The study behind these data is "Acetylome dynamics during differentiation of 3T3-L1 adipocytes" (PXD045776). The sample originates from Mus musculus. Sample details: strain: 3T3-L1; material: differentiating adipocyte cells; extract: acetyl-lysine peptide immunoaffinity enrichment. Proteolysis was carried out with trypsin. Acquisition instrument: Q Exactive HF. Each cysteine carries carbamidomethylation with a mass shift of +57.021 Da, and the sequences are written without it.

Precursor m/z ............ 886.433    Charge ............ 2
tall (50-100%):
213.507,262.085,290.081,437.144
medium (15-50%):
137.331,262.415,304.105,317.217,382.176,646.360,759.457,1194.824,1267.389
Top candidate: CEFQDAYVLLSEK[+42.0106]K, probability 80%; alternatively CEFQDAYVLLSEKK[+42.0106], probability 10%
The site of the modification is ambiguous.
Protein: 60 kDa heat shock protein, mitochondrial (Hspd1, P63038); Organism: Mus musculus
Peak labels (first sequence):
- 262.09: a2
- 290.08: b2
- 317.22: y2
- 437.14: b3
- 759.46: y6